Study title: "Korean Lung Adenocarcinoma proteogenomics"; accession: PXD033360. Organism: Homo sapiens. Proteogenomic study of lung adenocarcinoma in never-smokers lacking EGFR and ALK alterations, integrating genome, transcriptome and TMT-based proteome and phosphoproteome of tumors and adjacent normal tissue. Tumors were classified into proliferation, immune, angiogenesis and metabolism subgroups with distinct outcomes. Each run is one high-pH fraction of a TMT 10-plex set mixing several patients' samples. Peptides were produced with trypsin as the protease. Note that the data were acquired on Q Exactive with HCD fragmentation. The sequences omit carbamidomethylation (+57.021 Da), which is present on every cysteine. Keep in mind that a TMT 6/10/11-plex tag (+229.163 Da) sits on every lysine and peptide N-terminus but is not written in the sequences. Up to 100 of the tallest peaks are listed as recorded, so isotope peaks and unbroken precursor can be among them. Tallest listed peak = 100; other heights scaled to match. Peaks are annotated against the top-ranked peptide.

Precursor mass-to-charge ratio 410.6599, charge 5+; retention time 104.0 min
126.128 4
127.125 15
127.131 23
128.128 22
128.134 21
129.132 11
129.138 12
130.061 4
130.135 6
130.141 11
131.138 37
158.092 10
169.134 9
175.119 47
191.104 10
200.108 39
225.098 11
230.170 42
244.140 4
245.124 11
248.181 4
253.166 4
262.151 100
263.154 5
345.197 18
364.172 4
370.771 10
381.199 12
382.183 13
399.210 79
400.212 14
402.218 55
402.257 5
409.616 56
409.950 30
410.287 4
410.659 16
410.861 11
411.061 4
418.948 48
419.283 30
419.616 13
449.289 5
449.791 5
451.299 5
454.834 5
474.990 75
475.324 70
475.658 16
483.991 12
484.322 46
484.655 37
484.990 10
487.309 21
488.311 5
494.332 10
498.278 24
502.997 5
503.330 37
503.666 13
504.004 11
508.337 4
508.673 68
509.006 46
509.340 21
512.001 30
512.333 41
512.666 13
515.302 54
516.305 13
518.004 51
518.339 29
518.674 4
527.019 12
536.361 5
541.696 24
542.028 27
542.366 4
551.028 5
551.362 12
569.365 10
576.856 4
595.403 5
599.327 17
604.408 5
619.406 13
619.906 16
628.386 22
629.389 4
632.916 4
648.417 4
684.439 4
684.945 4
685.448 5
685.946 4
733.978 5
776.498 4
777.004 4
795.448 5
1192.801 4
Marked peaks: reporter ion 126.128, reporter ion 127.125, reporter ion 127.131, reporter ion 128.128, reporter ion 128.134, reporter ion 129.132, reporter ion 129.138, reporter ion 130.135, reporter ion 130.141, reporter ion 131.138, y1-NH3 158.092, y1 175.119, y3-H2O++ 191.104, y3++ 200.108, internal-HS 225.098, whole tag 230.170, y2-H2O 244.140, y2-NH3 245.124, y2 262.151, y2 iso1 263.154, b1 345.197, y3-H2O 381.199, y3-NH3 382.183, y3 399.210, y3 iso1 400.212, b2 402.218, precursor^5 410.659, precursor^5 iso1 410.861, precursor^5 iso2 411.061, b7+++ 418.948, b7+++ iso1 419.283, b7+++ iso2 419.616, b6++ 449.289, b6++ iso1 449.791, b8+++ 451.299, b9+++ 484.322, b9+++ iso1 484.655, b9+++ iso2 484.990, a3 487.309, a3 iso1 488.311, y4 498.278, y11+++ 512.333, y11+++ iso1 512.666, b3 515.302, b3 iso1 516.305, b10+++ 518.004, b10+++ iso1 518.339, b10+++ iso2 518.674, b11+++ 551.028, y8++ 576.856, y5 599.327, b7-NH3++ 619.406, b7-NH3++ iso1 619.906, b4 628.386, b4 iso1 629.389, b10++ 776.498, b10++ iso1 777.004, y7 795.448
Best hit: DGLIIRKPVTVHSR
Certainty: confident
Other contenders: nothing close
Calculated monoisotopic mass: 2048.2624 Da; Mass error: +0.3 ppm; Cleavages seen: 12 of 13; Protein match: Large ribosomal subunit protein eL19 (RPL19, P84098); Position in protein: 47-60